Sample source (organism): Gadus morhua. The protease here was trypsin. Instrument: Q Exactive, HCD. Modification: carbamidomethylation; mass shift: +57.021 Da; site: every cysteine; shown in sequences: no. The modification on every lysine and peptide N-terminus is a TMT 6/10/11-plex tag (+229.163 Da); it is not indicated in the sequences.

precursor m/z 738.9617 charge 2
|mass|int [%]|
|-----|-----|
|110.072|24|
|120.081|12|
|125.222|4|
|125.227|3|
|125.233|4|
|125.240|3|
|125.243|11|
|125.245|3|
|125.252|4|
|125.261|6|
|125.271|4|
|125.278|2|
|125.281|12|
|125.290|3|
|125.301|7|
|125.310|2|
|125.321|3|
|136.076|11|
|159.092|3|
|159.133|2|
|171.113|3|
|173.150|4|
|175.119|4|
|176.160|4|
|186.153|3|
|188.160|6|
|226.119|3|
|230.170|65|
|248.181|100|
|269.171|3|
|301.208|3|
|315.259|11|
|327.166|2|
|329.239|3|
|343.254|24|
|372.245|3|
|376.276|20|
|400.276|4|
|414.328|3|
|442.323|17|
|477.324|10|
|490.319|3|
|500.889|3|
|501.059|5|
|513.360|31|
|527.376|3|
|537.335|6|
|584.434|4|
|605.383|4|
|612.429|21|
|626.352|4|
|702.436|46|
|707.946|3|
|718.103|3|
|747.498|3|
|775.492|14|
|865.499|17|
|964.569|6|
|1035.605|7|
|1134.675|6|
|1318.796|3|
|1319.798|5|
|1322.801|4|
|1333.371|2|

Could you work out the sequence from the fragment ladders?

Charge 2+ and m/z 738.9617 put the neutral mass of the precursor at 1475.909 Da.

The y series goes from the C-terminus, and its starting value is water plus a proton (19.018):
y1 376.276: +357.258 = K(+229.16)
y2 477.324: +101.048 = T
y3 605.383: +128.059 = Q
y4 702.436: +97.053 = P
y5 865.499: +163.063 = Y
y6 964.569: +99.070 = V
y7 1035.605: +71.036 = A
y8 1134.675: +99.070 = V
Going from the last y ion to the whole peptide (MH+): 342.24 = L/I with the terminal +229.16

b ions: N-terminus first, starting mass one proton (1.007):
b1 343.254: +342.247 = L/I with the terminal +229.16
b2 442.323: +99.069 = V
b3 513.360: +71.037 = A
b4 612.429: +99.069 = V
b5 775.492: +163.063 = Y

The peptide that matches is LVAVYPQTK, with a calculated mass of 1475.912 Da. These steps cannot tell L from I.

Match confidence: 99%
Annotated peaks: y1 at 376.276, y2 at 477.324, y3 at 605.383, y4 at 702.436, y5 at 865.499, y6 at 964.569, y7 at 1035.605, y8 at 1134.675, b1 at 343.254, b2 at 442.323, b3 at 513.360, b4 at 612.429, b5 at 775.492, a1 at 315.259, a2 at 414.328, a4 at 584.434, a5 at 747.498, int. PQT at 327.166, immonium Y at 136.076, cleaved tag at 230.170